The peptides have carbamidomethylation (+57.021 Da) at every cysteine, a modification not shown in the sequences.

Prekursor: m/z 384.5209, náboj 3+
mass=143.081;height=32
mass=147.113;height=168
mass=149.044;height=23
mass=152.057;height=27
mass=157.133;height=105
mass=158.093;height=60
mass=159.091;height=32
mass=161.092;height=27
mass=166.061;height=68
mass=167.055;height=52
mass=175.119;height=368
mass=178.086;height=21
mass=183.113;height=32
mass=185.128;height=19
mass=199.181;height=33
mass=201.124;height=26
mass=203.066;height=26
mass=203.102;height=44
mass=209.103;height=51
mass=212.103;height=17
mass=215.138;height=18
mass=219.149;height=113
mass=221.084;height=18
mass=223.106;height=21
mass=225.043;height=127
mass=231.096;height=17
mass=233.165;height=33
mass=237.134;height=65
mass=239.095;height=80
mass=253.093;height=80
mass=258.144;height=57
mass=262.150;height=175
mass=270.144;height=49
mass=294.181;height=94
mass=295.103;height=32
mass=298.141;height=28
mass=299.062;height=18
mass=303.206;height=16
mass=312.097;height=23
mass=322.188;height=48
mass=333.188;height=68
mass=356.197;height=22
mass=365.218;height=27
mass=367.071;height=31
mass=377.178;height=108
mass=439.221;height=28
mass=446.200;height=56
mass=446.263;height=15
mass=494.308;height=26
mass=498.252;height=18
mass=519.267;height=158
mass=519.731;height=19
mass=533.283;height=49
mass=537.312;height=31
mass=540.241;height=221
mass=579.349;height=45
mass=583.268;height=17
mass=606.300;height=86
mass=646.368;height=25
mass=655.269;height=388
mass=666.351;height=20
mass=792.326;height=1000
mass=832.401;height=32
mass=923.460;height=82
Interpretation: IFVHDYSDR (99%)
PTMs: none | Chemical formula: C52H74N14O16 | Error: +0.1 ppm | Cleavages seen: 7 of 8 | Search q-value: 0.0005 | Neutral mass: 1150.541 Da
Peaks accounted for: 158.093: y1-NH3 | 175.119: y1 | 203.066: internal SD | 233.165: a2 | 237.134: internal VH | 253.093: internal HD | 377.178: y3 | 446.200: y7(2+) | 519.731: y8(2+) | 540.241: y4 | 655.269: y5 | 792.326: y6

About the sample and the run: Source species: Caenorhabditis elegans. Whole-worm lysate pulldown with biotinylated modified RNA baits; TCEP reduction, iodoacetamide alkylation, Lys-C/trypsin digestion, C18 desalting; nano RP-LC (50 cm EASY-Spray C18, 4 h gradient) on Q Exactive, DDA top-15 HCD; MaxQuant, iBAQ. The sample: material: whole worm lysate, RNA bait pulldown; time: gravid adult; medium: NGM plates with E. coli HB101. The digesting enzyme was trypsin. Data were collected on Q Exactive. Fragments with a clear isotope pattern were recalculated as singly charged ions.